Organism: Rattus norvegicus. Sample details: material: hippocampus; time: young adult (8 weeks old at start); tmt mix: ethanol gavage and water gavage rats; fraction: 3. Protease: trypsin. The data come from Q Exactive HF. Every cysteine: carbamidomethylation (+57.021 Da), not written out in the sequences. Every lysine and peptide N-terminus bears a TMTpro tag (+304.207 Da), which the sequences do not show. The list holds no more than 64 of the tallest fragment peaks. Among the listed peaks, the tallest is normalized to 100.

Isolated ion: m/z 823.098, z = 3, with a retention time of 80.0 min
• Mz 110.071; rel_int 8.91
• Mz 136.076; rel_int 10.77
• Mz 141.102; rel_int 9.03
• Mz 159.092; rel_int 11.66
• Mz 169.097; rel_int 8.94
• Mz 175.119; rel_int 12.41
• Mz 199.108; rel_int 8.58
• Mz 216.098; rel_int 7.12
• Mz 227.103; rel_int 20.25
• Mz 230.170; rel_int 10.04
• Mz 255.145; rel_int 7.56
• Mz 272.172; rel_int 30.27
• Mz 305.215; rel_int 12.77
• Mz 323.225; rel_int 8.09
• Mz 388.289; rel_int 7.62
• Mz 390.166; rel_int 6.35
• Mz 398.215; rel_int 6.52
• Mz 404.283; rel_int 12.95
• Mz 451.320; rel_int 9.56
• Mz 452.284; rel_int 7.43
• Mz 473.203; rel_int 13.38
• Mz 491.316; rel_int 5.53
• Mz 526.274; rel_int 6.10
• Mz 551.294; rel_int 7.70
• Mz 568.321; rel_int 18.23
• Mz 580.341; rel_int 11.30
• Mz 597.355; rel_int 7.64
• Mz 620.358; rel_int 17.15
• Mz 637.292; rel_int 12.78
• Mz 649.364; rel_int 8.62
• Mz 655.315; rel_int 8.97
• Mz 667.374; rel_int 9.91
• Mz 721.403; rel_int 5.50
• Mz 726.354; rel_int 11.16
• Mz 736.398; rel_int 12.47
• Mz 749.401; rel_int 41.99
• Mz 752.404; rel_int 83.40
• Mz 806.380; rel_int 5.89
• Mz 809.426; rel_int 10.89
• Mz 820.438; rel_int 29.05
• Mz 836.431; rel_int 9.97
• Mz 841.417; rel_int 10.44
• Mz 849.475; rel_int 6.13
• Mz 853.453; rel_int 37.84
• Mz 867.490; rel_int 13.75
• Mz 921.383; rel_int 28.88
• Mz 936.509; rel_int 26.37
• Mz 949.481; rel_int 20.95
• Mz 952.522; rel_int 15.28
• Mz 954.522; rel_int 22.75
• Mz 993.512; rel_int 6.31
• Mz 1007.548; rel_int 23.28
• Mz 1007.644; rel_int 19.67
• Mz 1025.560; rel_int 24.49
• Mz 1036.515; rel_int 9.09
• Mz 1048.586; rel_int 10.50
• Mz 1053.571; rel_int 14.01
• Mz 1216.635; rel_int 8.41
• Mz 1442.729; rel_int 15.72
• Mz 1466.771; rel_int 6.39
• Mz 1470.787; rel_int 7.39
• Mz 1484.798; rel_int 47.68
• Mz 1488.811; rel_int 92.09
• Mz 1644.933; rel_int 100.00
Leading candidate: FQSSISAPEYTVTPSPPQAR
Confidence: secure
Alternatives: none found
Modifications: only the fixed ones | Calculated mass: 2466.2715 Da | Intensity explained: 37% | Protein's organism: Rattus norvegicus | Neutral mass: 2466.272 Da | Stretches of unproven order: S4-I5, P8-E9, P14-S15, P16-A19
Peak assignments:
* 136.076 = Imm-Y
* 175.119 = y1
* 305.215 = intact tag
* 390.166 = internal PEY
* 452.284 = b1
* 551.294 = y5-NH3
* 568.321 = y5
* 580.341 = b2
* 649.364 = b3-H2O
* 667.374 = b3
* 736.398 = b4-H2O
* 752.404 = y7
* 836.431 = y8-NH3
* 849.475 = b5-H2O
* 853.453 = y8
* 867.490 = b5
* 936.509 = b6-H2O
* 952.522 = y9
* 954.522 = b6
* 1007.548 = b7-H2O
* 1025.560 = b7
* 1053.571 = y10
* 1216.635 = y11
* 1442.729 = y13